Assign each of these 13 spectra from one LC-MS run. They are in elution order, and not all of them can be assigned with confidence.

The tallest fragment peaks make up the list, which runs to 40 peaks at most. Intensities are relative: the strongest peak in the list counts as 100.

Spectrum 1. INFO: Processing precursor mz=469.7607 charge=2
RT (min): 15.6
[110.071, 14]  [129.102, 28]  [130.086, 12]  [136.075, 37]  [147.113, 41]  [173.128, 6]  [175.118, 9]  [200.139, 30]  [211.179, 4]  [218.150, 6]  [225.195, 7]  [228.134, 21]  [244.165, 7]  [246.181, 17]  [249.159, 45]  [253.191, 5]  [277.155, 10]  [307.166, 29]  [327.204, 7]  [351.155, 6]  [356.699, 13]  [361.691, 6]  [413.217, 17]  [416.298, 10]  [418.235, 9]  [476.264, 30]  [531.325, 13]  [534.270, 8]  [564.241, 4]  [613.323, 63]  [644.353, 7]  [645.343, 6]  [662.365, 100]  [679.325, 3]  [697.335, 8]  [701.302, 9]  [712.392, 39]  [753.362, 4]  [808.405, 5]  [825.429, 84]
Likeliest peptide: IYMDRLK
Confidence: 0.90
Modifications: none; Precursor mass error: +1.4 ppm
Peak identities:
- y1-H2O, 129.10
- y1-NH3, 130.09
- Imm-Y, 136.08
- y1, 147.11
- a2, 249.16
- b2, 277.16
- y6^2, 413.22
- y3, 416.30
- y4, 531.33
- y5-H2O, 644.35
- y5-NH3, 645.34
- y5, 662.37
- b5, 679.33
- y6-NH3, 808.41
- y6, 825.43

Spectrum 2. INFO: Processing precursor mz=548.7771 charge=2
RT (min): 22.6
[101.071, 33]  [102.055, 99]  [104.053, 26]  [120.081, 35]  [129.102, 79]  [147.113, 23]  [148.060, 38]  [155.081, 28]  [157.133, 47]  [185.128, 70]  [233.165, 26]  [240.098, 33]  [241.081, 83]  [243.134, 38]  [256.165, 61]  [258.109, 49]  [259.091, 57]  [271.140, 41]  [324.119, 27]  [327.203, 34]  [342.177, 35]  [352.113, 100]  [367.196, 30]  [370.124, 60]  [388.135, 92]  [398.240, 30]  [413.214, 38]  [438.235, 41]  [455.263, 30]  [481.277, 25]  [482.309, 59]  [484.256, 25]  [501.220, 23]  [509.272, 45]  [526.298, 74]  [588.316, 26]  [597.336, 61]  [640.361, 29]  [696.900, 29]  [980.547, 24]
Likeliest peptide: no reliable match

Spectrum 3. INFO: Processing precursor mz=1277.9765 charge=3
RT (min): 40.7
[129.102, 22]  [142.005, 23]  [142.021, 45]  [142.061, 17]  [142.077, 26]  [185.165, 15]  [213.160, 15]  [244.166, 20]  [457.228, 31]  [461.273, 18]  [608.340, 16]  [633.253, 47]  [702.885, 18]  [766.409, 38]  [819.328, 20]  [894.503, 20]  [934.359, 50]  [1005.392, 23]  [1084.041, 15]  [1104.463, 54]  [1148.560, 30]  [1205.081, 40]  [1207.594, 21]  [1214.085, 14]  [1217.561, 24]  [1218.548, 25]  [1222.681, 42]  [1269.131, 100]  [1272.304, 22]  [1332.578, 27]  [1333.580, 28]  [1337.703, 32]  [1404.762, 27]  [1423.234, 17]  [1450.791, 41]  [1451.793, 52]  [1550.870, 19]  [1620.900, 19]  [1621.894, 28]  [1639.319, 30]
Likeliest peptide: unknown
A peptide near this m/z would explain some peaks: MKEEDWDAVLDTNLKSAFNTVK (2+, m/z 1277.63): y4 461.27, y5 608.34, b5 633.25, y7 766.41, b6 819.33, y8 894.50, b7 934.36, b8 1005.39, b9 1104.46, y11 1222.68, b11 1332.58, y12 1337.70, y13 1450.79, y15 1620.90

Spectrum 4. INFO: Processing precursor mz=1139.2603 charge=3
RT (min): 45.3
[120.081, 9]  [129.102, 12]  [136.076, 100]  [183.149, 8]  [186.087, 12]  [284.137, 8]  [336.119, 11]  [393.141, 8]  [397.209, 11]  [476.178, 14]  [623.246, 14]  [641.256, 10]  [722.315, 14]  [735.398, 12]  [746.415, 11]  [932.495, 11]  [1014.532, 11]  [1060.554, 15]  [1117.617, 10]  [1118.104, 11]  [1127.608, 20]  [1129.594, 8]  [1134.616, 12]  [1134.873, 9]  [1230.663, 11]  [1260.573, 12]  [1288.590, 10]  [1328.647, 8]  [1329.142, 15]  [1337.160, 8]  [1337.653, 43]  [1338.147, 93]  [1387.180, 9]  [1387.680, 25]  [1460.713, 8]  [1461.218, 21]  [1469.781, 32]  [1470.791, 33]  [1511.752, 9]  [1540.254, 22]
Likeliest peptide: none found

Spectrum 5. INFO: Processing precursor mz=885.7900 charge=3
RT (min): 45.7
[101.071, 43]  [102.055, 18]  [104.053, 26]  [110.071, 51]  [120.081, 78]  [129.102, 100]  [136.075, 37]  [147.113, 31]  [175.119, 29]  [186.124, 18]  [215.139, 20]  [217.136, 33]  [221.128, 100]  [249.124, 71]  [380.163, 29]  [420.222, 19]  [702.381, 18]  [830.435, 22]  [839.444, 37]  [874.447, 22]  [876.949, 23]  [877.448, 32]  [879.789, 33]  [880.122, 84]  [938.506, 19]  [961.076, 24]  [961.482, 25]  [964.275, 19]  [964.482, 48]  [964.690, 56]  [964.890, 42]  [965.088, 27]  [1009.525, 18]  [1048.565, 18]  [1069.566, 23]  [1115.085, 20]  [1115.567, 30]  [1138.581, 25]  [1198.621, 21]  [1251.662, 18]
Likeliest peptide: QMETAGGKGGFVQLLEAVHEVEGIR
Confidence: 0.90
Modifications: none; Precursor mass error: -0.2 ppm; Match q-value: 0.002
Peak identities:
- a1, 101.07
- Imm-E, 102.06
- Imm-M, 104.05
- Imm-H, 110.07
- Imm-F, 120.08
- y1, 175.12
- y7^2, 420.22
- y6, 702.38
- y7, 839.44
- parent-H2O^3, 879.79
- parent-NH3^3, 880.12
- y8, 938.51
- y9, 1009.53
- y10, 1138.58
- y23^2, 1198.62
- y11, 1251.66

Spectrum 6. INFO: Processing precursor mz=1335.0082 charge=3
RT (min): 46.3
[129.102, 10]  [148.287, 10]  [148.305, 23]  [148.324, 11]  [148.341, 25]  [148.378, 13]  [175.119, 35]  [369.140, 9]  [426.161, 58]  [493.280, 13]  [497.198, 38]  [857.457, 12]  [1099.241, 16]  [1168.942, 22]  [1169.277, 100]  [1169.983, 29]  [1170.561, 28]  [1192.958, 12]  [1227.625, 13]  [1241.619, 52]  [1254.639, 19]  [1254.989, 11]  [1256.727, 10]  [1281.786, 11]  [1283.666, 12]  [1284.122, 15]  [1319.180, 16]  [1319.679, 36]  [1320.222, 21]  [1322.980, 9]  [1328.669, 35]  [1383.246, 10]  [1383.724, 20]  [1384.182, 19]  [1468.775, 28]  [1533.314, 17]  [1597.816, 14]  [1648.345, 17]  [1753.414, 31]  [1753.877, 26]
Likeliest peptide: no peptide assigned

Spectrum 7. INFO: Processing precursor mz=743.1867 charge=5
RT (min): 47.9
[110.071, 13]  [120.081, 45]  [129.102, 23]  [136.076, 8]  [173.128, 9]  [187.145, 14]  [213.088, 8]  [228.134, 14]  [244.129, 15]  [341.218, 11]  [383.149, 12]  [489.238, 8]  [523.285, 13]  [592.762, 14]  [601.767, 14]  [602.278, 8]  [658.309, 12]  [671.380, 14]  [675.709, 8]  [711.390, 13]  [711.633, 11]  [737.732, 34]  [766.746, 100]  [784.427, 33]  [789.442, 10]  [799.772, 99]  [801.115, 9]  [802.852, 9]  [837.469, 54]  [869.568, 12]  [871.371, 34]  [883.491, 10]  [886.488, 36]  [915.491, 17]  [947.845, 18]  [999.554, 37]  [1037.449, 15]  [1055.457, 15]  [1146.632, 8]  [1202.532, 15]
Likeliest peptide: MNHPYLDPSFLVSWSRLTPEAIRPDITEAISR
Confidence: 0.90
Modifications: none; Precursor mass error: +2.5 ppm; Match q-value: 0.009
Peak identities:
- Imm-H, 110.07
- Imm-F, 120.08
- Imm-Y, 136.08
- int DP, 213.09
- b3, 383.15
- y14^3, 523.29
- b10-H2O^2, 592.76
- b10^2, 601.77
- b11^2, 658.31
- y12^2, 671.38
- y18^3, 675.71
- y19^3, 737.73
- y20^3, 766.75
- y14^2, 784.43
- y7, 789.44
- y21^3, 799.77
- y22^3, 837.47
- b7, 871.37
- y23^3, 886.49
- y24^3, 915.49
- y25^3, 947.85
- b9-H2O, 1037.45
- b9, 1055.46
- b10, 1202.53

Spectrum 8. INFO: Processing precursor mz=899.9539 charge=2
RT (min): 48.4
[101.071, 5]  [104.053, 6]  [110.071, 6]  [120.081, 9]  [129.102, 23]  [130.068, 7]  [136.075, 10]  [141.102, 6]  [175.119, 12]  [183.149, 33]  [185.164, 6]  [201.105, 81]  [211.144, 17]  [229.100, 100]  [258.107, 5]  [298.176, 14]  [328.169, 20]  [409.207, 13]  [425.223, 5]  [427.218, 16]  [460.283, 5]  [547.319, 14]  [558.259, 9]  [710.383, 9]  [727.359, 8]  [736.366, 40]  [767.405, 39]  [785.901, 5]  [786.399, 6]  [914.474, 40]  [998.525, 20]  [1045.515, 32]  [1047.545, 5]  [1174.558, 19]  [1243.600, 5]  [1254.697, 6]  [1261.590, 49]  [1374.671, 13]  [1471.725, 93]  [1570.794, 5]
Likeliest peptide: KGAAAPSSAEAPASEREK[Acetyl]
Confidence: 0.30
Other contenders: K[Acetyl]GAAAPSSAEAPASEREK (0.15); another sequence or form (0.55)
The peaks do not settle the modification site.
Peak identities for the leading candidate:
- y14-H2O^2, 727.36
- y14^2, 736.37
- y14, 1471.73

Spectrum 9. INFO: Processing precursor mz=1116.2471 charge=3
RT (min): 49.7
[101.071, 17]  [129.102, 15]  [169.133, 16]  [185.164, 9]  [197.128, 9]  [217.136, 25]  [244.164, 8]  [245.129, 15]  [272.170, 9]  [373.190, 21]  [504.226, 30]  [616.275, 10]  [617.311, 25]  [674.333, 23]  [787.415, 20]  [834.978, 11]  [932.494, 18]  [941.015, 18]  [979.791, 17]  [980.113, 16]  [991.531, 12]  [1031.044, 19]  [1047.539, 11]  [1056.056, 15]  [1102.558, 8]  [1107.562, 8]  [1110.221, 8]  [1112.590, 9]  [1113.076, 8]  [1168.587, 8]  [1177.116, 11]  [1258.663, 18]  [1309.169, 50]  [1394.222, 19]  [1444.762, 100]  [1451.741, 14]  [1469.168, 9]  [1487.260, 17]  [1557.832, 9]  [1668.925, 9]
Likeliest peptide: unidentified

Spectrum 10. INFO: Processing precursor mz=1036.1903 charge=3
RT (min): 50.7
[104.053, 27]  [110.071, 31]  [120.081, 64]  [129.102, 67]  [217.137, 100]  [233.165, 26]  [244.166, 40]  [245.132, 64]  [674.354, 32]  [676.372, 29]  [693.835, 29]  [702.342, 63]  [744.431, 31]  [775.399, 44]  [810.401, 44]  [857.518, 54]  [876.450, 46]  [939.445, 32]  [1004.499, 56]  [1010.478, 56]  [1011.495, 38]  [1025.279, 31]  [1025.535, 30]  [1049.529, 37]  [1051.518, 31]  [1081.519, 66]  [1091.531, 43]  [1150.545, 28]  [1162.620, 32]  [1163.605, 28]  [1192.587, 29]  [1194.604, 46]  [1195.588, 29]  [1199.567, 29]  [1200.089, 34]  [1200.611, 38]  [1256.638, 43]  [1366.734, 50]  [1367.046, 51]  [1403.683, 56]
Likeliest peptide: unassigned

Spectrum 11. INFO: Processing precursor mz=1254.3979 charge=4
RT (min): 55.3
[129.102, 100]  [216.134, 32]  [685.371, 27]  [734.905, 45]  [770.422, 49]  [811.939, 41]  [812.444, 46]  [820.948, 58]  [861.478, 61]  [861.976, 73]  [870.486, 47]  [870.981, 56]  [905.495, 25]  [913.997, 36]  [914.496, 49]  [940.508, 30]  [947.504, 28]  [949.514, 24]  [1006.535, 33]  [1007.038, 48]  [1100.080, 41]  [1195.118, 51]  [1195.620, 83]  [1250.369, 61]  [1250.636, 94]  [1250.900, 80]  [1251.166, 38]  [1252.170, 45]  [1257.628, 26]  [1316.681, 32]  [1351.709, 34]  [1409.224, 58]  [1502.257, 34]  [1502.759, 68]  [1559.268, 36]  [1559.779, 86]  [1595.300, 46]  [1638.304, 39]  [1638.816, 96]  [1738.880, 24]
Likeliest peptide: no peptide assigned

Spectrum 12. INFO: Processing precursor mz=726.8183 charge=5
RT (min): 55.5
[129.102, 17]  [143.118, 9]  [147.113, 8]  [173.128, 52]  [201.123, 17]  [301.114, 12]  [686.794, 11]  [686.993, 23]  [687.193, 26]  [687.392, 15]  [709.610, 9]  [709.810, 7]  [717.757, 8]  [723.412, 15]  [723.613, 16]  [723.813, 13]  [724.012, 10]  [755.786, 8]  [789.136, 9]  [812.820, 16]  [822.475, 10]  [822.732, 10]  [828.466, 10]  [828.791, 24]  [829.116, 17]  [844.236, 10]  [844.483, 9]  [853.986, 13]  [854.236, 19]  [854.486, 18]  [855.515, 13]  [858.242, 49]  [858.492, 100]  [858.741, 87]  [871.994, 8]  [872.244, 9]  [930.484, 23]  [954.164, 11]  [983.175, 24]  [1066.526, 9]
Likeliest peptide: unassigned

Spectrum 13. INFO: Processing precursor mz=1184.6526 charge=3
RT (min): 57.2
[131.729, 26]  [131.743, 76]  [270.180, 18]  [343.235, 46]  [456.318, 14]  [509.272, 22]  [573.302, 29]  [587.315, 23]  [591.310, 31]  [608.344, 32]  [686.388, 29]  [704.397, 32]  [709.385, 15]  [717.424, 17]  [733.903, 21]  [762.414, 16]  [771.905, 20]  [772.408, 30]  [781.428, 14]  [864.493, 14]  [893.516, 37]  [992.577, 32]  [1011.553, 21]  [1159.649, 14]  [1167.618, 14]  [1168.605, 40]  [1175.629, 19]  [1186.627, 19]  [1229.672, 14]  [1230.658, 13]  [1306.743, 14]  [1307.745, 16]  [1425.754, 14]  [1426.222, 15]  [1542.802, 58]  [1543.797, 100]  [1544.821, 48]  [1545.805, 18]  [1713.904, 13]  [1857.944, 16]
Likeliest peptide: GVSFTVLPGPSAVVTALVGSGLPTDAFFFGGFLPVK
Confidence: 0.90
Modifications: none; Precursor mass error: +6.9 ppm; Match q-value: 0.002
Peak identities:
- int AVV, 270.18
- y3, 343.24
- y4, 456.32
- int PGPSAV, 509.27
- b6-H2O, 573.30
- b6, 591.31
- b7-H2O, 686.39
- b7, 704.40
- y7, 717.42
- y14^2, 771.91
- y14^2 13C, 772.41
- y8, 864.49
- y9, 1011.55
- y11, 1229.67
- y14, 1542.80
- y14 13C, 1543.80

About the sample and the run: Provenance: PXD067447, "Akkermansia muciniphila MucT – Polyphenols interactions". The sample is from Akkermansia muciniphila ATCC BAA-835. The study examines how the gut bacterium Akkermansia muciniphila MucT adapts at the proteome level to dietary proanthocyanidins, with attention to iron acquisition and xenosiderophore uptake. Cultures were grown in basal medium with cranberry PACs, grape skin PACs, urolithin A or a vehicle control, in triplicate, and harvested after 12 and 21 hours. Recorded for this sample: strain: MucT (ATCC BAA-835); material: cells; medium: basal medium; treatment: vehicle control; time: 21 h. Digestion: trypsin. Fragmentation: HCD; instrument: Orbitrap Exploris 480.